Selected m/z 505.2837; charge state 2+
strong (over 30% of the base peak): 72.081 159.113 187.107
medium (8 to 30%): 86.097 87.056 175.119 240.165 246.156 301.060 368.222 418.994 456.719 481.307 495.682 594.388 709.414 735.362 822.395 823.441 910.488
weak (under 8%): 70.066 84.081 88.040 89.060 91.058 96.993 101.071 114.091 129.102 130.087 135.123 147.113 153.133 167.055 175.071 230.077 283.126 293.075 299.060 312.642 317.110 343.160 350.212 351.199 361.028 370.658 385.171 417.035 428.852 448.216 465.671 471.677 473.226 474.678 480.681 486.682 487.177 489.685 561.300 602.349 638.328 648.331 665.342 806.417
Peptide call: VSNDIIQSK[Label:13C(6)] [secure]
Modified residues: a heavy SILAC label on K9
Explained intensity: 58%
Bonds covered: 8 of 8
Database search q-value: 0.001
Protein: Neural cell adhesion molecule 2 (Ncam2, O35136)
Residues: 823-831
Taxon: Mus musculus
Observed mass: 1008.553 Da
Assignments:
* 72.08 = V immonium
* 86.10 = L/I immonium
* 87.06 = N immonium
* 88.04 = D immonium
* 101.07 = Q immonium
* 135.12 = y1-18
* 153.13 = y1
* 159.11 = a2
* 187.11 = b2
* 230.08 = internal ND
* 240.17 = y2
* 317.11 = internal SND
* 343.16 = internal NDI
* 350.21 = y3-18
* 351.20 = y3-17
* 368.22 = y3
* 481.31 = y4
* 594.39 = y5
* 709.41 = y6
* 910.49 = y8

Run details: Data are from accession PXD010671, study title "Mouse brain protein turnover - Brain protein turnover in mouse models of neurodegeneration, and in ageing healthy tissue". The origin of the sample is Mus musculus. Conditions of this sample: medium: heavy lysine (13C6-lysine) diet. Protease: trypsin. Fragmentation: HCD; instrument: Q Exactive.